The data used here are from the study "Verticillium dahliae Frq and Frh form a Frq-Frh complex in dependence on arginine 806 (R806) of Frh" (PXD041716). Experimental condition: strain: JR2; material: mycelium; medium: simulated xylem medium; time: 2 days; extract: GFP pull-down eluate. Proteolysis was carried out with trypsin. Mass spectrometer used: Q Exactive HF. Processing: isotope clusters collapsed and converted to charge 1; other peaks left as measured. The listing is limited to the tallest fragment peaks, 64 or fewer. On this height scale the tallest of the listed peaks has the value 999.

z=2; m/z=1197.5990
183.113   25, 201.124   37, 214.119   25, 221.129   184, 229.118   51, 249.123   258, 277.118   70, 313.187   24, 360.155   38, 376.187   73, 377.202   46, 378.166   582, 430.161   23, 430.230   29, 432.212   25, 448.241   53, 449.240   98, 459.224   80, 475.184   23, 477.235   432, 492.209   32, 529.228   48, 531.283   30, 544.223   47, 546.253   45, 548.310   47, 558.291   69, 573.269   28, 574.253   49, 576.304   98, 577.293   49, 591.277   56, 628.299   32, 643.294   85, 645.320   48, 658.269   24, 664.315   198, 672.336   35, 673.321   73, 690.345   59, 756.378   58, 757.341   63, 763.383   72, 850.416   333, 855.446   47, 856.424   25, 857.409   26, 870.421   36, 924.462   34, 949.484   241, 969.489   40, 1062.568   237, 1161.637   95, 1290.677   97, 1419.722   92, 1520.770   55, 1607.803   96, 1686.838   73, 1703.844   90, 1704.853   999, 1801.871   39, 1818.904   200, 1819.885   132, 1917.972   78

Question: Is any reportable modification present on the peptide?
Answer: None.

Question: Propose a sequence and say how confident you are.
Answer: TFEVVNPSTEEVIVSVSEATEK
Certainty: confident, 99%

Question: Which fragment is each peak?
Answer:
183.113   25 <n/a>, 201.124   37 <EV-CO internal>, 214.119   25 <VN internal>, 221.129   184 <a_2>, 229.118   51 <EV internal>, 249.123   258 <b_2>, 277.118   70 <FE internal>, 313.187   24 <VVN internal>, 360.155   38 <b_3-H2O>, 376.187   73 <FEV internal>, 377.202   46 <y_3>, 378.166   582 <b_3>, 430.161   23 <n/a>, 430.230   29 <y_4-H2O>, 432.212   25 <n/a>, 448.241   53 <y_4>, 449.240   98 <a_4>, 459.224   80 <b_4-H2O>, 475.184   23 <n/a>, 477.235   432 <b_4>, 492.209   32 <n/a>, 529.228   48 <n/a>, 531.283   30 <n/a>, 544.223   47 <PSTEE internal>, 546.253   45 <n/a>, 548.310   47 <a_5>, 558.291   69 <b_5-H2O>, 573.269   28 <n/a>, 574.253   49 <n/a>, 576.304   98 <b_5>, 577.293   49 <n/a>, 591.277   56 <n/a>, 628.299   32 <n/a>, 643.294   85 <PSTEEV internal>, 645.320   48 <n/a>, 658.269   24 <n/a>, 664.315   198 <y_6>, 672.336   35 <b_6-H2O>, 673.321   73 <b_6-NH3>, 690.345   59 <b_6>, 756.378   58 <n/a>, 757.341   63 <n/a>, 763.383   72 <y_7>, 850.416   333 <y_8>, 855.446   47 <n/a>, 856.424   25 <b_8-H2O>, 857.409   26 <b_8-NH3>, 870.421   36 <n/a>, 924.462   34 <n/a>, 949.484   241 <y_9>, 969.489   40 <n/a>, 1062.568   237 <y_10>, 1161.637   95 <y_11>, 1290.677   97 <y_12>, 1419.722   92 <y_13>, 1520.770   55 <y_14>, 1607.803   96 <y_15>, 1686.838   73 <y_16-H2O>, 1703.844   90 <n/a>, 1704.853   999 <y_16>, 1801.871   39 <y_17-NH3>, 1818.904   200 <y_17>, 1819.885   132 <n/a>, 1917.972   78 <y_18>

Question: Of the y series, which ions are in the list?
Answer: y3, y4, y6, y7, y8, y9, y10, y11, y12, y13, y14, y15, y16, y17 and y18.

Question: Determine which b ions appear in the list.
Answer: b2, b3, b4, b5 and b6.

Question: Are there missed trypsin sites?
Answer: None present.

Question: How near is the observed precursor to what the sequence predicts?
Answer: We calculate m/z 1197.5998, so the error is -0.6 ppm.